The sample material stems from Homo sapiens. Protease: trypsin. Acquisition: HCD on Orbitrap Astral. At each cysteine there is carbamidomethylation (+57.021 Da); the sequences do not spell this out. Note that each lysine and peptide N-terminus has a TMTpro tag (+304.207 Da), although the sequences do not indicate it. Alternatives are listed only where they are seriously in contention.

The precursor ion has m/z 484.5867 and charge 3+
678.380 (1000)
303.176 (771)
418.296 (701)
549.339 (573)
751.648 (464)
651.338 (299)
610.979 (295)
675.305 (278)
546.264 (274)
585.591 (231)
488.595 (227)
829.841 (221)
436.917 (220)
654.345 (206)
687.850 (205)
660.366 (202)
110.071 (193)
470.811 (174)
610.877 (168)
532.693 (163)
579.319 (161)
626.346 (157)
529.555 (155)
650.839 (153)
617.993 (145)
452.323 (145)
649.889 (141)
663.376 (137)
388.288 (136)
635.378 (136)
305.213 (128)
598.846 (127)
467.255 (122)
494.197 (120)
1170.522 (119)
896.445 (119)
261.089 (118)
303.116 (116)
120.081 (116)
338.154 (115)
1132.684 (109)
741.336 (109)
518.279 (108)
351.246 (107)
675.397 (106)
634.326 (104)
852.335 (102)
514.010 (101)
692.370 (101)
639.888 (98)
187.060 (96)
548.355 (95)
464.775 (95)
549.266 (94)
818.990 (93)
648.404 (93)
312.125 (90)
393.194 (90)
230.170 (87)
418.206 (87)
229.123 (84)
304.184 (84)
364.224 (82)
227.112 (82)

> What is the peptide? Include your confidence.
LMEVEQDQR (prob. 99%)

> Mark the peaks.
y2: 303.176
y3: 418.206
y4: 546.264
y5: 675.305
y5^2: 338.154
b1: 418.296
b2: 549.339
b3: 678.380
b3-H2O: 660.366
tag ion: 305.213

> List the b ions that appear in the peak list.
b1, b2 and b3.

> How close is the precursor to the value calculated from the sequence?
Error in ppm: -1.9 (calculated m/z 484.5876).

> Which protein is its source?
CaM kinase-like vesicle-associated protein (CAMKV, Q8NCB2), residues 266 to 274.

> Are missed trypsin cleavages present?
No site was missed.